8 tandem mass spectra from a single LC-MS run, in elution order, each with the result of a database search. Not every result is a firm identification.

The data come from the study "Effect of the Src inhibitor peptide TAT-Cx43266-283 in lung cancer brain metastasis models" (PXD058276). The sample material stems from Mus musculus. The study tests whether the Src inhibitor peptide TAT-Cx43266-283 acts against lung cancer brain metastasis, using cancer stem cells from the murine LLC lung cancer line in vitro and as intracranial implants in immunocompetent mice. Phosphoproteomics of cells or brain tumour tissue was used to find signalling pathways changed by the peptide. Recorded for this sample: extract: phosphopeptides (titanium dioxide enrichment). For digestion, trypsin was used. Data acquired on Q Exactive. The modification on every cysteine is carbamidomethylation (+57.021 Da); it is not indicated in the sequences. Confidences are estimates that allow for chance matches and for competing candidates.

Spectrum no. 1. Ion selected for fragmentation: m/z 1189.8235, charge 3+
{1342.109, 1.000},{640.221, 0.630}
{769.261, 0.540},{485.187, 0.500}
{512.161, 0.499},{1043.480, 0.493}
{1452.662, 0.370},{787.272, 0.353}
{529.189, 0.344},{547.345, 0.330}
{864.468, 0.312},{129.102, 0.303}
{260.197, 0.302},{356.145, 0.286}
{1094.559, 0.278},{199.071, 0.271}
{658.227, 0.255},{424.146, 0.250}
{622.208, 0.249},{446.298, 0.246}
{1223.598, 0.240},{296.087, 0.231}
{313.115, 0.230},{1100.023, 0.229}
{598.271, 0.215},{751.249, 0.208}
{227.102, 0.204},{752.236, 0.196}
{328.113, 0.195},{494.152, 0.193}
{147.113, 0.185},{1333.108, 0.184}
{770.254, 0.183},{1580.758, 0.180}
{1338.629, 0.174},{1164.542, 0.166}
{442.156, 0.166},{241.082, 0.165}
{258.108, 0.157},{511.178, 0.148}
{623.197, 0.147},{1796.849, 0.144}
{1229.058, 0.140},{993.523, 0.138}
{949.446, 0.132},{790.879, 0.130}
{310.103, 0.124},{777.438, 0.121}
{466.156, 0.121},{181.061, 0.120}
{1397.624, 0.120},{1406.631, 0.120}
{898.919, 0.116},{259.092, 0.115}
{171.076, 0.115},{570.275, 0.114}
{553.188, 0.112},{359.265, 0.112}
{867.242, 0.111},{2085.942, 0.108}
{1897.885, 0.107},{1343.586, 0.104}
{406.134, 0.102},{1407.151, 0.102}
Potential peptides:
* ES(ph)ESDQEPEEEIGMTSEKNDETESTETSVLK - tentative, 55%
* ESES(ph)DQEPEEEIGMTSEKNDETESTETSVLK - tentative, 40%
Precursor neutral mass: 3566.449 Da
What each peak is under the best match:
y1-H2O 129.102
y1 147.113
b2-H3PO4 199.071
int. EP 227.102
int. EE-H2O 241.082
int. QE 258.108
int. EE 259.092
y2 260.197
b3-H3PO4 328.113
int. EPE 356.145
y3 359.265
y4 446.298
int. EPEE 485.187
y5 547.345
int. PEEEI 598.271
b6-H3PO4 658.227
y7 777.438
b7-H3PO4 787.272
y14++ 790.879
y8 864.468
b7-H2O 867.242
y16++ 898.919
y17++ 949.446
y19++ 1043.480
y10 1094.559
y20++ 1100.023
y21++ 1164.542
y11 1223.598
y22++ 1229.058
y24-H2O++ 1333.108
y12 1338.629
y24++ 1342.109
y25-H2O++ 1397.624
y25++ 1406.631
y13 1452.662
y14 1580.758
y16 1796.849
y17 1897.885
y19 2085.942

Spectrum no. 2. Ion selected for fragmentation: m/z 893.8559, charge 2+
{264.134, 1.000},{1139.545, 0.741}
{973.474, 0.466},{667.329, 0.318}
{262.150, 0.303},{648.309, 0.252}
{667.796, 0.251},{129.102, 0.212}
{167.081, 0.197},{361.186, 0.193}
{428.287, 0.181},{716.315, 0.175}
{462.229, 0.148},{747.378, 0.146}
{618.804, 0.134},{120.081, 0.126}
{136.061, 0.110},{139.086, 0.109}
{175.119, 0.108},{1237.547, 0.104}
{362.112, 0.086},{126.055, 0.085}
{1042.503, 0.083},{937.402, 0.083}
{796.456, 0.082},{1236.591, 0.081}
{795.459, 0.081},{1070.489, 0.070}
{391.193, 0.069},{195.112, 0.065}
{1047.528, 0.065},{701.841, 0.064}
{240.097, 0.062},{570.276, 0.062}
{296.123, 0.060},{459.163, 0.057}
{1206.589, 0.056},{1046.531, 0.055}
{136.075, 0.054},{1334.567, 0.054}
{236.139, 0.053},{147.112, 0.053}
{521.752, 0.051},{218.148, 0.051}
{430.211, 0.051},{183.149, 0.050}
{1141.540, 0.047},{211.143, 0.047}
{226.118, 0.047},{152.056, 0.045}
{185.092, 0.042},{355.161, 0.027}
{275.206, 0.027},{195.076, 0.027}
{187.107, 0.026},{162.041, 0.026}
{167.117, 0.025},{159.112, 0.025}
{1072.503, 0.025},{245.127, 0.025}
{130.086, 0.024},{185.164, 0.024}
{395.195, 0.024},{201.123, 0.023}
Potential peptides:
* STS(ph)PPPS(ph)PEVWAESR - tentative, 60%
* S(ph)TSPPPS(ph)PEVWAESR - doubtful, 20%
* ST(ph)SPPPS(ph)PEVWAESR - doubtful, 20%
Precursor neutral mass: 1785.697 Da
What each peak is under the best match:
int. PP-CO 167.117
y1 175.119
int. PP 195.112
y2-NH3 245.127
y2 262.150
b4-H3PO4 355.161
int. S(ph)PP 362.112
y3 391.193
int. S(ph)PPP 459.163
y4 462.229
y9-H3PO4++ 521.752
y10-H3PO4++ 570.276
y11-H3PO4++ 618.804
y5 648.309
y12-H3PO4++ 667.329
y11++ 667.796
y12++ 716.315
y6 747.378
y8 973.474
y9-H3PO4 1042.503
y10-H3PO4 1139.545
y11-H3PO4 1236.591
y11 1334.567

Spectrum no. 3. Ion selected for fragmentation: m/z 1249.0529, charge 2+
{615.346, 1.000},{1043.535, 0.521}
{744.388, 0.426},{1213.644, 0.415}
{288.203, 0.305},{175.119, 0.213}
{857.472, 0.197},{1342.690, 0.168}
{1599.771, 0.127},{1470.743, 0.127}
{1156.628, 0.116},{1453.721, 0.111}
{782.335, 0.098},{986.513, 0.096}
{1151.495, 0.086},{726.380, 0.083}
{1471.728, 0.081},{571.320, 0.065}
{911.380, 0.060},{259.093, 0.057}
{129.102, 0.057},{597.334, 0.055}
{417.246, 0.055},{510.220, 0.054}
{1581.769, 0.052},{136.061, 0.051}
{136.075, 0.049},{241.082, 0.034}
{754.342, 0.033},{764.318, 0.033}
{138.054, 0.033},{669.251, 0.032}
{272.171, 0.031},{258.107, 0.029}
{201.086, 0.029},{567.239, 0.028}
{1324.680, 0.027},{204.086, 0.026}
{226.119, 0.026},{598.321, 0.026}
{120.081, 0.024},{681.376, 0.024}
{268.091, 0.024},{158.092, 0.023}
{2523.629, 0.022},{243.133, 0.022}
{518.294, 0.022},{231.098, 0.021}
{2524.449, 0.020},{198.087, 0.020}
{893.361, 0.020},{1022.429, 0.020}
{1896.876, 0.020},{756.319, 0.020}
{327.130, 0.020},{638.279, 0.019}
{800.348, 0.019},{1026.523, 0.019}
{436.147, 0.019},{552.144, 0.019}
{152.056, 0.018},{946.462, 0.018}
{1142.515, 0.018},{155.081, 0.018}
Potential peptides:
* GSAEGTS(ph)DLEQEGLGEIEPTEIR - leaning, 65%
* GSAEGT(ph)SDLEQEGLGEIEPTEIR - doubtful, 20%
* GS(ph)AEGTSDLEQEGLGEIEPTEIR - doubtful, 10%
Precursor neutral mass: 2496.091 Da
What each peak is under the best match:
y1-NH3 158.092
y1 175.119
b3-H2O 198.087
int. AE 201.086
int. TE 231.098
int. LE 243.133
int. EQ 258.107
y2 288.203
b4-H2O 327.130
y3 417.246
y4 518.294
y5-H2O 597.334
y5-NH3 598.321
y5 615.346
y6-H2O 726.380
y6 744.388
b9-H3PO4 800.348
y7 857.472
y8 986.513
y9 1043.535
y10 1156.628
y11 1213.644
y12-H2O 1324.680
y12 1342.690
y13-NH3 1453.721
y13 1470.743
y14-H2O 1581.769
y14 1599.771

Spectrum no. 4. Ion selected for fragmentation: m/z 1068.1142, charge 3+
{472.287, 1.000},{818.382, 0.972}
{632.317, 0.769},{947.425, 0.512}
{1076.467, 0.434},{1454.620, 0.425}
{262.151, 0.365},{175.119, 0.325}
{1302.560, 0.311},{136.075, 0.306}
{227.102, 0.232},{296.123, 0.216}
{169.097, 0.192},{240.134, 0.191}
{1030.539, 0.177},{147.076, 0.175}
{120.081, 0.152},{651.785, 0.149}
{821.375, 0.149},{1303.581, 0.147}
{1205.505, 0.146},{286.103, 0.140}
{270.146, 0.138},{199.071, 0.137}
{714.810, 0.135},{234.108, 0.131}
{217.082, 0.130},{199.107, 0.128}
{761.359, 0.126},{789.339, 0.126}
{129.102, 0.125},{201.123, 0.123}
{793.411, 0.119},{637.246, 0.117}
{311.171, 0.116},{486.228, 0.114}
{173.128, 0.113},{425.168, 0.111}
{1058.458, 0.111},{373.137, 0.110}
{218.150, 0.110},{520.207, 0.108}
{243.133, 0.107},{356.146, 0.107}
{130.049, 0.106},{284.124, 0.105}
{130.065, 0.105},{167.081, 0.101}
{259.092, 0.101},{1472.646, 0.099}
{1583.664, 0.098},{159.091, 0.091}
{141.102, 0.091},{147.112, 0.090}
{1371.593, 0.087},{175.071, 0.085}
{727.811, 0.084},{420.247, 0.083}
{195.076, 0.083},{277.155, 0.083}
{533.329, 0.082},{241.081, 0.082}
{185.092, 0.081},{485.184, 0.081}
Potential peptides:
* ISSESFSSLSSDYLETS(ph)PEEEGECPLSR - tentative, 60%
* ISS(ph)ESFSSLSSDYLETSPEEEGECPLSR - doubtful, 5%
* none of these - doubtful, 35%
Precursor neutral mass: 3201.321 Da
What each peak is under the best match:
imm(F) 120.081
imm(Y) 136.075
int. SS-CO 147.076
a2 173.128
int. SS 175.071
y1 175.119
int. SE-H2O 199.071
int. PE-CO 199.107
b2 201.123
int. SE 217.082
int. PE 227.102
int. EE-H2O 241.081
int. LE 243.133
int. EE 259.092
y2 262.151
b3-H2O 270.146
int. YL 277.155
int. PEE 356.146
y4 472.287
int. PEEE 485.184
y5 632.317
y11++ 651.785
y6 761.359
y7 818.382
y8 947.425
y9-H2O 1058.458
y9 1076.467
y10 1205.505
y11 1302.560
y12-H3PO4 1371.593

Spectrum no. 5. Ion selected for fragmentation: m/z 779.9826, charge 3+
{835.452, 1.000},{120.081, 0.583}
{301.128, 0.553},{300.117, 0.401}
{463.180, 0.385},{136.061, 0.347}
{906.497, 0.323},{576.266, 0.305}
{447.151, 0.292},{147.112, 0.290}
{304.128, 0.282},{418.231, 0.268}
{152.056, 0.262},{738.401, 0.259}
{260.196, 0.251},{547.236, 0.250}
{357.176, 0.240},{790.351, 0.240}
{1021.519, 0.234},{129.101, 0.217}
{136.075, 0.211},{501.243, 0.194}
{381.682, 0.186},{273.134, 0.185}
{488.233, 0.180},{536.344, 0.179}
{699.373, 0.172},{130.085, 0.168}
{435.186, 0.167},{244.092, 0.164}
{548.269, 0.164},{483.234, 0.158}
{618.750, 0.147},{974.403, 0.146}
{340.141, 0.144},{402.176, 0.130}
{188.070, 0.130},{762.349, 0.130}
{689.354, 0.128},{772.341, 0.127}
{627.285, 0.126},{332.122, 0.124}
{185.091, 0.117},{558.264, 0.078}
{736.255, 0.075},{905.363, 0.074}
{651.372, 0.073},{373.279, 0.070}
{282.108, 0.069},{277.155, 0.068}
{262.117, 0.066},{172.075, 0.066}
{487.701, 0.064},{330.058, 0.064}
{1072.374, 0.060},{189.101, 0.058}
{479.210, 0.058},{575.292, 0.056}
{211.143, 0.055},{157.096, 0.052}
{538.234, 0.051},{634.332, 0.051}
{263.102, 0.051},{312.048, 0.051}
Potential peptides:
* HYTVGS(ph)YDS(ph)FDAPSDYIIK - confident, 98%
Precursor mass error: -0.9 ppm
Share of listed intensity explained: 62%
Precursor neutral mass: 2336.926 Da
Stretches of unproven order: H1-Y2, S6-F10
What each peak is:
imm(F) 120.081
y1-H2O 129.101
y1-NH3 130.085
imm(Y) 136.075
y1 147.112
int. VG 157.096
int. PS 185.091
y2 260.196
int. FD 263.102
a2 273.134
int. YI 277.155
int. PSD-H2O 282.108
int. PSD 300.117
b2 301.128
y3 373.279
b3 402.176
y7++ 418.231
int. PSDY 463.180
int. SDYI 479.210
b4-H2O 483.234
b4 501.243
y4 536.344
b5 558.264
int. PSDYI 576.266
b6-H3PO4 627.285
y5 651.372
y6 738.401
b7-H3PO4 790.351
y7 835.452
y8 906.497
y9 1021.519
b9-H3PO4 1072.374

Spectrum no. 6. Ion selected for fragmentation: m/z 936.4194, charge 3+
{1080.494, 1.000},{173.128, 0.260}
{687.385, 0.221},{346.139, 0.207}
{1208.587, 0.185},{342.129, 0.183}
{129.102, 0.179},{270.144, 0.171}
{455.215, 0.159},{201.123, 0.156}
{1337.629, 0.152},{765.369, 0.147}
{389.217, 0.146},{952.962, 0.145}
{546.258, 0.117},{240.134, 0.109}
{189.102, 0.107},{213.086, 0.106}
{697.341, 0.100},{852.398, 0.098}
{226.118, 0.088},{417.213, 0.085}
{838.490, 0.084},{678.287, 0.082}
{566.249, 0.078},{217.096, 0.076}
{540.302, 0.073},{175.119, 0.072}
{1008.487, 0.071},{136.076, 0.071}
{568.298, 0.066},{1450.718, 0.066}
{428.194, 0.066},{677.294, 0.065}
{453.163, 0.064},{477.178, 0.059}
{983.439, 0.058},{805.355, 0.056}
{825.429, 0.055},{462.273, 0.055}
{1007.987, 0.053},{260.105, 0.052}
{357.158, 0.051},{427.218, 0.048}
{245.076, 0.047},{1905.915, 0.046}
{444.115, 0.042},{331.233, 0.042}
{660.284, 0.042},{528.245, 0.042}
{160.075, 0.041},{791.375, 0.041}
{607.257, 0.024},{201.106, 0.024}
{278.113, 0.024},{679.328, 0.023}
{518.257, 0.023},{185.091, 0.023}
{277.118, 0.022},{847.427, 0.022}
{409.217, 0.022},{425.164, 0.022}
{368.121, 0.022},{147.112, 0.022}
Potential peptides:
* SLS(ph)FEMQPDELLEKPMSPMQYAR - fairly confident, 90%
* S(ph)LSFEMQPDELLEKPMSPMQYAR - doubtful, 5%
Precursor mass error: -1.9 ppm
Share of listed intensity explained: 65%
Precursor neutral mass: 2806.236 Da
Stretches of unproven order: S1-L2, F4-Q7, P8-L11, P18-Q20, Y21-A22
What each peak is under the best match:
imm(Y) 136.076
a2 173.128
y1 175.119
int. SP 185.091
b2 201.123
int. PD 213.086
int. QP 226.118
int. DE 245.076
int. MQ 260.105
b3-H3PO4 270.144
int. FE 277.118
int. PDE 342.129
int. MQP 357.158
b3 368.121
y3 409.217
b4-H3PO4 417.213
int. S(ph)FE 444.115
int. PDEL 455.215
b5-H3PO4 546.258
int. PDELL 568.298
b6-H3PO4 677.294
int. PDELLE 697.341
y6 765.369
b7-H3PO4 805.355
y7 852.398
y16++ 952.962
y8 983.439
y17-H2O++ 1007.987
y17-NH3++ 1008.487
y9 1080.494
y10 1208.587
y11 1337.629
y12 1450.718

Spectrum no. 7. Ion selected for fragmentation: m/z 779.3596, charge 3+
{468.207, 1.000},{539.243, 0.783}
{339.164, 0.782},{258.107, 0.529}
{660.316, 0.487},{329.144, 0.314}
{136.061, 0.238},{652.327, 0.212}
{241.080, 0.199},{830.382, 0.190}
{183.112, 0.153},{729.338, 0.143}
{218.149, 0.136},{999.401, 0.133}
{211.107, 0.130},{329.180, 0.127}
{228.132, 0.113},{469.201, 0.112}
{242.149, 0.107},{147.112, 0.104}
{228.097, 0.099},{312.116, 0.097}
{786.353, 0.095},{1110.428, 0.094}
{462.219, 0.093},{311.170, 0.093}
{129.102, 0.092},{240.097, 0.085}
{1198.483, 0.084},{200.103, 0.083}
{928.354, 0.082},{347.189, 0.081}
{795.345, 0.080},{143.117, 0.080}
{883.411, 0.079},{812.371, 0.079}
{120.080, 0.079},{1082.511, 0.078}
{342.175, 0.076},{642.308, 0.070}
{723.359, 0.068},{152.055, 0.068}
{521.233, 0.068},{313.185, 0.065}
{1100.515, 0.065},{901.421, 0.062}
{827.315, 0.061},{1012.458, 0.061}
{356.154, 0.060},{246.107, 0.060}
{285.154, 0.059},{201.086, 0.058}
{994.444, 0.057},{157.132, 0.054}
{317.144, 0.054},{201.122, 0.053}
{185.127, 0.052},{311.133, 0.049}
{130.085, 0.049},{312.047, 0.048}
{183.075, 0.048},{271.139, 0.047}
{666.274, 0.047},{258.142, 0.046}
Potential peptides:
* (pyro)-QVQEAIAGISSAAQATS(ph)PTDEAK - confident, 99%
Precursor mass error: -0.5 ppm
Share of listed intensity explained: 82%
Precursor neutral mass: 2335.057 Da
Stretches of unproven order: Q1-V2, G8-A12, A13-Q14, P18-T19
What each peak is:
y1-H2O 129.102
y1-NH3 130.085
y1 147.112
int. AI-CO 157.132
int. EA-H2O 183.075
a2 183.112
int. AI 185.127
int. AQ 200.103
int. EA 201.086
y2-NH3 201.122
b2 211.107
y2 218.149
int. SSA-H2O 228.097
int. VQ 228.132
int. QE-H2O 240.097
int. IAG 242.149
int. SSA 246.107
int. QE 258.107
int. GIS 258.142
int. AAQ 271.139
int. QEA-H2O 311.133
a3 311.170
int. AIAG 313.185
int. SSAA 317.144
int. QEA 329.144
y3-H2O 329.180
b3 339.164
int. AAQA 342.175
y3 347.189
y4 462.219
b4 468.207
b5-H2O 521.233
b5 539.243
y6-H2O 642.308
b6 652.327
y6 660.316
b7 723.359
y7-H3PO4 729.338
y7 827.315
y8-H3PO4 830.382
y9-H3PO4 901.421
y8 928.354
y9 999.401
y11-H3PO4 1100.515
y10-NH3 1110.428
y11 1198.483

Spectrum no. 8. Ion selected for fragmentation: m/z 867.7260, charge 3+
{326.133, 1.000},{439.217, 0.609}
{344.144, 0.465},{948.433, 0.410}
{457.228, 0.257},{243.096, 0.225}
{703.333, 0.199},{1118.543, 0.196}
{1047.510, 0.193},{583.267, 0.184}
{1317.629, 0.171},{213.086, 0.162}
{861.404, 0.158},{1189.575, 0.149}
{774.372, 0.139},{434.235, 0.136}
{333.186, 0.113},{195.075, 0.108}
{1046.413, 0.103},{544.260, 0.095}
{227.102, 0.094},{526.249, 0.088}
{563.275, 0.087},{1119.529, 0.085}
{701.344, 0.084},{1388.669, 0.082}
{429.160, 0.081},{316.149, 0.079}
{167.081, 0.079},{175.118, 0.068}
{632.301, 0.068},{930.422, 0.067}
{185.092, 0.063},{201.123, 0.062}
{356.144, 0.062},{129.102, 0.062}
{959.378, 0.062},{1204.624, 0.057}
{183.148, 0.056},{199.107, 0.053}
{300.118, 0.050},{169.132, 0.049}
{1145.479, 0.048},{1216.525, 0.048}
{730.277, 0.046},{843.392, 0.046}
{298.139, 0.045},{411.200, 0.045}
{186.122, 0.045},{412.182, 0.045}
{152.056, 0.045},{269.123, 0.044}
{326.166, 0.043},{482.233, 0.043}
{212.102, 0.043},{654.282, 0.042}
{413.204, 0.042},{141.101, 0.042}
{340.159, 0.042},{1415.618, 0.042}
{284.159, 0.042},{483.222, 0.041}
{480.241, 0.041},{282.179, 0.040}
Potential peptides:
* (ac)-AETLSGLGDASAAGAAAVSSAAS(ph)ETGTR - confident, 99%
Precursor mass error: -1.6 ppm
Share of listed intensity explained: 74%
Precursor neutral mass: 2600.156 Da
Stretches of unproven order: A1-E2, G6-A13, G14-A16, S20-A22, G26-T27
What each peak is:
y1 175.118
int. LS 201.123
b2 243.096
a3 316.149
b3-H2O 326.133
y3 333.186
b3 344.144
y4 434.235
b4-H2O 439.217
b4 457.228
b5-H2O 526.249
b5 544.260
y5 563.275
b6-H2O 583.267
y6-H3PO4 632.301
y7-H3PO4 703.333
y6 730.277
y8-H3PO4 774.372
y9-H3PO4 861.404
y10-H3PO4 948.433
y9 959.378
y10 1046.413
y11-H3PO4 1047.510
y12-H3PO4 1118.543
y11 1145.479
y13-H3PO4 1189.575
y12 1216.525
y15-H3PO4 1317.629
y16-H3PO4 1388.669
y15 1415.618